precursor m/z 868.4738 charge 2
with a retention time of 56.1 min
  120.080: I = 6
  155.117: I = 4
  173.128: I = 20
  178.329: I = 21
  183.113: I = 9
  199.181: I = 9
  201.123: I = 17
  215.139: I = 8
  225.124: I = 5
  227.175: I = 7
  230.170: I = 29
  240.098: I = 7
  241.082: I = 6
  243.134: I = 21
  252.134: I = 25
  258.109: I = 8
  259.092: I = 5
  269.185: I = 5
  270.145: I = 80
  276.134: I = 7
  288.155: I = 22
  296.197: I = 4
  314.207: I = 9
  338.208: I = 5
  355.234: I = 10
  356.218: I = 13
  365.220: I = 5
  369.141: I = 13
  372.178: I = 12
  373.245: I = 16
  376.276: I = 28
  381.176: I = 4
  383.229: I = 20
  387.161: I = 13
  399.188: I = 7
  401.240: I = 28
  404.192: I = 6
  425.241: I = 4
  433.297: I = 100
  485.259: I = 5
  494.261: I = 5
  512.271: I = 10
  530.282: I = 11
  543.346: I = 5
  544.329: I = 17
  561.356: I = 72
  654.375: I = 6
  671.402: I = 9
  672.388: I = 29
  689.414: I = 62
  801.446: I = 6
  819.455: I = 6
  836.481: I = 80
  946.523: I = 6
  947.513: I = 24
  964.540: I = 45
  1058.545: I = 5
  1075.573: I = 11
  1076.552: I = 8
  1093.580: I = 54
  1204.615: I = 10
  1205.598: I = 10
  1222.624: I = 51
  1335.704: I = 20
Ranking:
  ISSLLEEQFQQGK(tmt) [99%]
PTMs: a TMT 6/10/11-plex tag on K13; Molecular formula: C74[13C]4H127N18[15N]O25; Theoretical neutral mass: 1734.9355 Da; Matched intensity: 87%; Cleavages seen: 11 of 12; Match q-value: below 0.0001; Protein: Small ribosomal subunit protein eS8 (RPS8, P62241); Residues: 158-170; Organism: Homo sapiens; Neutral mass: 1734.933 Da
Peak assignments: 376.276 -> y1, 433.297 -> y2, 561.356 -> y3, 689.414 -> y4, 836.481 -> y5, 964.540 -> y6, 1093.580 -> y7, 1222.624 -> y8, 1335.704 -> y9, 201.123 -> b2, 288.155 -> b3, 401.240 -> b4, 543.346 -> y3-H2O, 544.329 -> y3-NH3, 671.402 -> y4-H2O, 672.388 -> y4-NH3, 819.455 -> y5-NH3, 947.513 -> y6-NH3, 1075.573 -> y7-H2O, 1076.552 -> y7-NH3, 1204.615 -> y8-H2O, 1205.598 -> y8-NH3, 183.113 -> b2-H2O, 270.145 -> b3-H2O, 383.229 -> b4-H2O, 173.128 -> a2, 373.245 -> a4, 199.181 -> internal LL-CO, 215.139 -> internal LE-CO, 225.124 -> internal LE-H2O, 227.175 -> internal LL, 240.098 -> internal EQ-H2O, 241.082 -> internal EE-H2O, 243.134 -> internal LE, 258.109 -> internal EQ, 259.092 -> internal EE, 276.134 -> internal QF, 296.197 -> internal SLL-H2O, 314.207 -> internal SLL, 338.208 -> internal LLE-H2O, 356.218 -> internal LLE, 372.178 -> internal LEE, 404.192 -> internal QFQ, 485.259 -> internal LLEE, 120.080 -> immonium F, 230.170 -> tag ion

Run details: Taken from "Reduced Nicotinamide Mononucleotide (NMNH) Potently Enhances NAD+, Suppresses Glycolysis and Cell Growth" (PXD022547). Sample source (organism): Homo sapiens. Enzyme used for proteolysis: trypsin. Instrument and fragmentation method: Orbitrap Fusion Lumos, HCD.